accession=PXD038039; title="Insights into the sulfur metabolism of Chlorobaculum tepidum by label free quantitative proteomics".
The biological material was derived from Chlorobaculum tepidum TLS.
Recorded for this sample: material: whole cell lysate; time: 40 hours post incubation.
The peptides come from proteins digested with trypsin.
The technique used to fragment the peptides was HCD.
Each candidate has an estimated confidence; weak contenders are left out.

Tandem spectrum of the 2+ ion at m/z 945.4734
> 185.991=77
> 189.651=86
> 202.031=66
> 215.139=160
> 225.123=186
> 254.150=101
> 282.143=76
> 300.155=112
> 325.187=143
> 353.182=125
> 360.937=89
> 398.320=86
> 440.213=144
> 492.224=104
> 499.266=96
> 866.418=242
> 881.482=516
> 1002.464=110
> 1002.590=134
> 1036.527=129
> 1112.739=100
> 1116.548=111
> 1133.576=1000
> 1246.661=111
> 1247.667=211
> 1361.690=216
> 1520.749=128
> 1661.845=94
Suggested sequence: ELGASADLPAVGFAVGMER
ID confidence: 90%
Mods: none
Elemental formula: C82H132N22O27S
Share of listed intensity explained: 60%
Cleavages seen: 7 of 18
Residues the ladder does not order: E1-G3, A4-A6, A10-V11, G12-V15, G16-R19
Fragment assignments:
215.14  a2
225.12  b2-H2O
282.14  b3-H2O
300.16  b3
325.19  internal-PAVG
353.18  b4-H2O
440.21  b5-H2O
492.22  y4
866.42  y8
1036.53  y10
1116.55  y11-NH3
1133.58  y11
1246.66  y12
1361.69  y13